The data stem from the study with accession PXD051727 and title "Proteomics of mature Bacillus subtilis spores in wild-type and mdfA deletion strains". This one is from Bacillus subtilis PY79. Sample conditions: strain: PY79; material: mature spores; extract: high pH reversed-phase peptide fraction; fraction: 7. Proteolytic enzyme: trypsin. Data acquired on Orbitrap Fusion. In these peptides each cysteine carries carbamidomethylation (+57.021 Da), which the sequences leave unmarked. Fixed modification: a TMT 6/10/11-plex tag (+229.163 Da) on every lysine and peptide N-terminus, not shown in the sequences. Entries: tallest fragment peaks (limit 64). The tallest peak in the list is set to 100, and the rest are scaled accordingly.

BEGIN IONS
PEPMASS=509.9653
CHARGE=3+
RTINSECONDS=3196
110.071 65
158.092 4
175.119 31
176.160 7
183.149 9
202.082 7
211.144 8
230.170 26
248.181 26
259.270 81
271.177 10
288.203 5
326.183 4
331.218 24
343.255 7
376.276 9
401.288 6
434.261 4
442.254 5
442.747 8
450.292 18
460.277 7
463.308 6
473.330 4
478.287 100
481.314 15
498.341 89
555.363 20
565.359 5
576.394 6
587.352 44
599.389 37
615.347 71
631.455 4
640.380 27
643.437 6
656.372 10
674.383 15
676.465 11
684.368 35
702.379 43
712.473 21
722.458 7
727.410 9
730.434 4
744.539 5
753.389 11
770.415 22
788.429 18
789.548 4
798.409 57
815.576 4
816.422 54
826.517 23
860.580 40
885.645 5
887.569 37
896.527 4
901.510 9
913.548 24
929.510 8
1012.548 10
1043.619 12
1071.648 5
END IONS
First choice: TFHSNITPILR (confidence 99%)
Modifications: only the fixed ones | Elemental formula: C67[13C]4H115N18[15N]O18 | Theoretical neutral mass: 1526.8772 Da | Precursor error: -2.0 ppm | Intensity explained: 68% | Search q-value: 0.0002 | Source protein: Protein-arginine kinase activator protein (mcsA, P37569) | Neutral mass: 1526.874 Da
Annotation: 110.071 imm. H; 158.092 y1-NH3; 175.119 y1; 183.149 int. PI-CO; 202.082 int. SN; 211.144 int. PI; 230.170 whole tag; 271.177 y2-NH3; 288.203 y2; 331.218 b1; 401.288 y3; 450.292 a2; 460.277 b2-H2O; 478.287 b2; 481.314 y4-NH3; 498.341 y4; 587.352 a3; 599.389 y5; 615.347 b3; 674.383 a4; 684.368 b4-H2O; 702.379 b4; 712.473 y6; 788.429 a5; 798.409 b5-H2O; 816.422 b5; 826.517 y7; 896.527 y8-NH3; 901.510 a6; 913.548 y8; 929.510 b6; 1012.548 b7-H2O